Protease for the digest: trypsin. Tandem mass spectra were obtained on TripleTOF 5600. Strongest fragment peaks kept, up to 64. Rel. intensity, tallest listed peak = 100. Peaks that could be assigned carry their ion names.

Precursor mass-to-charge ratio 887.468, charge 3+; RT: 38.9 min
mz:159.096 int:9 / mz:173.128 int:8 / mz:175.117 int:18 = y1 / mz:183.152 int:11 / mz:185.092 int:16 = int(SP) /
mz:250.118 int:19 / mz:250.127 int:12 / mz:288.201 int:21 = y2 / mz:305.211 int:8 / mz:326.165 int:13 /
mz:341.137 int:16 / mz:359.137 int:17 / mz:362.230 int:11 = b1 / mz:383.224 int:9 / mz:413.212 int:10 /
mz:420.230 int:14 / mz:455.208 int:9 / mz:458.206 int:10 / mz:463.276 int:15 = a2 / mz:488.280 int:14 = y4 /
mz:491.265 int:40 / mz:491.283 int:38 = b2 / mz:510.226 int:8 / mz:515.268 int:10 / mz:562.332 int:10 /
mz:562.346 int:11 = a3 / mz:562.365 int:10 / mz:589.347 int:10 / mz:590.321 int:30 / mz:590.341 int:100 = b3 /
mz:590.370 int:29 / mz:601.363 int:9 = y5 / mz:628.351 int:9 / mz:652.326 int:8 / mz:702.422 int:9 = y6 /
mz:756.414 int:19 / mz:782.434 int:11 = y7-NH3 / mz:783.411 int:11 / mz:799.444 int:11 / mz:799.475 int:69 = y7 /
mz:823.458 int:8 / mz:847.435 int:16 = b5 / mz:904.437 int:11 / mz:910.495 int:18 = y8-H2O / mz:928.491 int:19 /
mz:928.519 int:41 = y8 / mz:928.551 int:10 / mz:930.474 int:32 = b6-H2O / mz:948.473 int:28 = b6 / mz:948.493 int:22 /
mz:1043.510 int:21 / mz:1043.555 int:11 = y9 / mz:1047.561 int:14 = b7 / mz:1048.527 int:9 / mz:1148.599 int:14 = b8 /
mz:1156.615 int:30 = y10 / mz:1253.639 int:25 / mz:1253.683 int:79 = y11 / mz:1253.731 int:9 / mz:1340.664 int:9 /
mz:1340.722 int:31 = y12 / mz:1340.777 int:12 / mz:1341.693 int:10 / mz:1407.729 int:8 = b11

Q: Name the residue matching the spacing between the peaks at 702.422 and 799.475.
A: The match is proline (P): gap 97.053, residue mass 97.053.

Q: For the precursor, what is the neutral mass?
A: Computed: 2659.382 Da. Method: (m/z − 1.00728) × 3.

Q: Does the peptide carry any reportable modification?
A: Yes, as follows: an iTRAQ 8-plex tag on the N-terminus and carbamidomethylation on C5.

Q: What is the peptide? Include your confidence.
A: (itraq8)-GEVPC(cam)TVTTASPLDEPTLAELR (almost certain, 99%)

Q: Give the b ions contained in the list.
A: b1, b2, b3, b5, b6, b7, b8 and b11.

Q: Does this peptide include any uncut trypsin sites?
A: None present.

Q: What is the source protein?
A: ATP synthase peripheral stalk subunit OSCP, mitochondrial (ATP5PO, A0ABI7YNG7), residues 137 to 158.

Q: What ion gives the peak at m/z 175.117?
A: The signal at m/z 175.117 corresponds to y1, namely the last residue (R), charge 1+.